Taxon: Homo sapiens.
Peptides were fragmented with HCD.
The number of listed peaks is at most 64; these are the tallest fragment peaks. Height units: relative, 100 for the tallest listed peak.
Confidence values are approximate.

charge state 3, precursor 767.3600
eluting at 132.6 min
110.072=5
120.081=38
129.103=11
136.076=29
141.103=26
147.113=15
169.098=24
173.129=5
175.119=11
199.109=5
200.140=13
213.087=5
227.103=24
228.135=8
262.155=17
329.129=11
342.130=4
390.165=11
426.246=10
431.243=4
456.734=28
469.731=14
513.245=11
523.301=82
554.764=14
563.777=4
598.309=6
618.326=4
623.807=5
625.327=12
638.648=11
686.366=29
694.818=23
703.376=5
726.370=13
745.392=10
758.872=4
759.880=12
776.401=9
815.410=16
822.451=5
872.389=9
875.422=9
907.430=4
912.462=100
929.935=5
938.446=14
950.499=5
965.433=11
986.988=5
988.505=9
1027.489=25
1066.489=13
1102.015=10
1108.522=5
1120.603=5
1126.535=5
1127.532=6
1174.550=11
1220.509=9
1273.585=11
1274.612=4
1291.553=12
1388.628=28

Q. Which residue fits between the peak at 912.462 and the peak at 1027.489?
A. Peak-to-peak difference 115.027; matches aspartate (D), residue mass 115.027.

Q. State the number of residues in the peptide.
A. It contains 20 residues.

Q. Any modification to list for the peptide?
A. Yes, it is modified: carbamidomethylation on C3.

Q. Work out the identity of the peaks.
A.
120.081	immonium F
136.076	immonium Y
141.103	a2
169.098	b2
175.119	y1
199.109	internal PE-CO
213.087	internal PD
227.103	internal PE
262.155	y5(2+)
329.129	b3
342.130	internal DPE
390.165	internal PEY
426.246	y4
456.734	y8(2+)
469.731	b8(2+)
513.245	b9(2+)
523.301	y5
554.764	b10-H2O(2+)
563.777	b10(2+)
598.309	b5
686.366	y6
694.818	b12(2+)
726.370	b6
815.410	y7
912.462	y8
929.935	y16(2+)
938.446	b8
1027.489	y9
1066.489	y18(2+)
1102.015	y19(2+)
1108.522	b10-H2O
1126.535	b10
1127.532	b10 iso1
1174.550	y10
1273.585	b11
1388.628	b12

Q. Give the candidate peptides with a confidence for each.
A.
  PAC(+57.02)LRQPDSTFDPEYPGPPR: 90%

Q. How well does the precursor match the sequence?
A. The expected m/z is 767.3637, making the error -4.8 ppm.

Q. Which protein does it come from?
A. 1-phosphatidylinositol 4,5-bisphosphate phosphodiesterase delta-3 (PLCD3, Q8N3E9), residues 640 to 659.

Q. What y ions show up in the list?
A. y1, y4, y5, y6, y7, y8, y9, y10, y16, y18 and y19.